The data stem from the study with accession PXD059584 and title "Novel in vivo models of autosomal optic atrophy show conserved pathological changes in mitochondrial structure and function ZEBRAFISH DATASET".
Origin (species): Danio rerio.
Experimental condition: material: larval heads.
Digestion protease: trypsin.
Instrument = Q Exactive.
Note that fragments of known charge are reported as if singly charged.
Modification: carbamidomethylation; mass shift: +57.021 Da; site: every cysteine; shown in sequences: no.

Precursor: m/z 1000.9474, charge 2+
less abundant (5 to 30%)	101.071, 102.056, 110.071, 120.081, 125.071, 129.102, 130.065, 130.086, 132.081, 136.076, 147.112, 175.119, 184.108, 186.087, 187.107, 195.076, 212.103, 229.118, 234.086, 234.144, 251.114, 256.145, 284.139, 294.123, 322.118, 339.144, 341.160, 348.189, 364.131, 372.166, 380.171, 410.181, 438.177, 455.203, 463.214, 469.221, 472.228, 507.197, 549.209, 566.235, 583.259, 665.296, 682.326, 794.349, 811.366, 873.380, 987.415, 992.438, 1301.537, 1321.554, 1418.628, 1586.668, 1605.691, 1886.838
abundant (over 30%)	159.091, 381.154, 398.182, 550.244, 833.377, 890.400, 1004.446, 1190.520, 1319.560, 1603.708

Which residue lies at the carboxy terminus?
Lysine, symbol K.

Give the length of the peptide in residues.
Number of residues: 17.

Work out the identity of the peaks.
101.07 [immonium Q] | 102.06 [immonium E] | 129.10 [y1-18] | 130.09 [y1-17] | 147.11 [y1] | 159.09 [immonium W] | 184.11 [a2] | 186.09 [internal GQ] | 195.08 [b2-17] | 212.10 [b2] | 229.12 [internal VE] | 234.14 [y2] | 256.15 [internal PW-28] | 284.14 [internal PW] | 341.16 [internal PWG] | 348.19 [y3] | 372.17 [internal WGQ] | 380.17 [b3-18] | 381.15 [b3-17] | 398.18 [b3] | 438.18 [b4-17] | 455.20 [b4] | 463.21 [y4] | 469.22 [internal PWGQ] | 550.24 [y5] | 566.24 [b5-17] | 583.26 [b5] | 665.30 [b6-17] | 682.33 [b6] | 794.35 [b7-17] | 811.37 [b7] | 833.38 [y7] | 890.40 [y8] | 987.42 [y9-17] | 992.44 [precursor-17^2] | 1004.45 [y9] | 1190.52 [y10] | 1319.56 [y11] | 1418.63 [y12] | 1603.71 [y14] | 1886.84 [y16]

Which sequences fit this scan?
NPWGQVEWNGPWSDNSK
P(correct): 99%

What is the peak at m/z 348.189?
Peak at m/z 348.189, assigned y3: the last 3 residues (NSK), charge 1+.